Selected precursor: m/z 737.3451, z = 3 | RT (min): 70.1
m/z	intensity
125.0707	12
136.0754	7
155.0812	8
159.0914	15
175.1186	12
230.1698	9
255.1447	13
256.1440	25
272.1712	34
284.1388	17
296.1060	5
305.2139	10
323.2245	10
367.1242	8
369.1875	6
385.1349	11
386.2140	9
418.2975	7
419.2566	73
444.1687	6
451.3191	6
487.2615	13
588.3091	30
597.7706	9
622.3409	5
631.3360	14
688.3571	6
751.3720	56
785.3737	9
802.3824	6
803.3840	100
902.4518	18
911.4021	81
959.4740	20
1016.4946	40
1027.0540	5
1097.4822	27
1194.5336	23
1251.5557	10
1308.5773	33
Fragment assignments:
ion	m/z
y1 +R	175.1186
y2 +P	272.1712
y3 +N	386.2140
y4 +T	487.2615
y5 +T	588.3091
y6 +Y	751.3720
y7 +C[+57.0215]	911.4021
y8 +W	1097.4822
y9 +P	1194.5336
y9^2	597.7706
y10 +G	1251.5557
y11 +G	1308.5773
b1 +[+304.2071]-N	419.2566
b3 +PD	631.3360
b4 +G	688.3571
b5 +D	803.3840
b6 +V	902.4518
b7 +G	959.4740
b8 +G	1016.4946
y2-NH3	255.1447
y3-NH3	369.1875
b5-H2O	785.3737
int. GP	155.0812
int. PW-CO	256.1440
int. PW	284.1388
int. PDGD	385.1349
int. PWC[+57.0215]	444.1687
imm Y	136.0754
imm W	159.0914
intact tag	305.2139
Likeliest peptide: [+304.2071]-NPDGDVGGPWC[+57.0215]YTTNPR (prob. 0.99)
Calculated monoisotopic mass: 2209.0183 Da
Error: -2.2 ppm
Share of listed intensity explained: 91%
Cleavages seen: 15 of 16
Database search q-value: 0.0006
Neutral mass: 2209.013 Da

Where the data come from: The biological source of the sample is Homo sapiens. Protease for the digest: trypsin. These are HCD spectra acquired on Orbitrap Exploris 480.